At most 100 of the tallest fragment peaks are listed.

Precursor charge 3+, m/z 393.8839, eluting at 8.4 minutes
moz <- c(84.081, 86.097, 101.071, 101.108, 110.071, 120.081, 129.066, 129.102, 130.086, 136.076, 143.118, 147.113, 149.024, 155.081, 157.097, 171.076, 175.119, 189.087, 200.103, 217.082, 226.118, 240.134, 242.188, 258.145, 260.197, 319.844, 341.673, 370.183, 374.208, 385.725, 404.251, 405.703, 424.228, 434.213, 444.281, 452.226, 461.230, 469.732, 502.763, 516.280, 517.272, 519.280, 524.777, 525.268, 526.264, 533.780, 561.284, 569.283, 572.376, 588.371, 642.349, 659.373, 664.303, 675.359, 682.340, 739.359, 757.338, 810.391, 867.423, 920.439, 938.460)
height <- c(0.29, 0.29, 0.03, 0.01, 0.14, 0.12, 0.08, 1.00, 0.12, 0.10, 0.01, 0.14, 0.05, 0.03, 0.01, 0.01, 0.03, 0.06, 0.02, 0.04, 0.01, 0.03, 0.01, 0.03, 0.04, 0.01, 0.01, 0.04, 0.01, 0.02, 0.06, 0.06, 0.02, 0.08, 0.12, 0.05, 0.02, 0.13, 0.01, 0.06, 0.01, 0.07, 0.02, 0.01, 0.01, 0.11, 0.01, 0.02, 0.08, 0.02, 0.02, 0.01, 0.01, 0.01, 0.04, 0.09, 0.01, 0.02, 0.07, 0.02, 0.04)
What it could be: {"IKAGAGYDKEK": "99%"}
Formula: C52H86N14O17
Monoisotopic mass: 1178.6295 Da
Share of listed intensity explained: 70%
Cleavages seen: 9 of 10
From protein: Apolipophorins (100120378, A0A7M7G5E8)
Protein positions: 341-351
Neutral mass: 1178.630 Da
Order not shown by the fragments: K9-E10
Fragment matches: imm. K-NH3 84.08; imm. L/I 86.10; imm. K 101.11; y1-H2O 129.10; y1-NH3 130.09; imm. Y 136.08; y1 147.11; int AGA 200.10; b2 242.19; y2-H2O 258.15; y5^2 341.67; y6^2 370.18; y3 404.25; y7^2 405.70; y8^2 434.21; y9^2 469.73; b10^2 517.27; y4 519.28; y10-H2O^2 524.78; y10-NH3^2 525.27; y10^2 533.78; y5 682.34; y6 739.36; y7 810.39; y8 867.42; y9-H2O 920.44; y9 938.46

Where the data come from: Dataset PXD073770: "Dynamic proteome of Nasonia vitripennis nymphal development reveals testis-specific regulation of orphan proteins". Sample source (organism): Nasonia vitripennis. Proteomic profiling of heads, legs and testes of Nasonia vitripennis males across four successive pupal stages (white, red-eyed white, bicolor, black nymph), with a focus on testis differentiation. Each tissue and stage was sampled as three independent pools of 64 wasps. Proteolytic enzyme: trypsin. These spectra were measured on Q Exactive HF.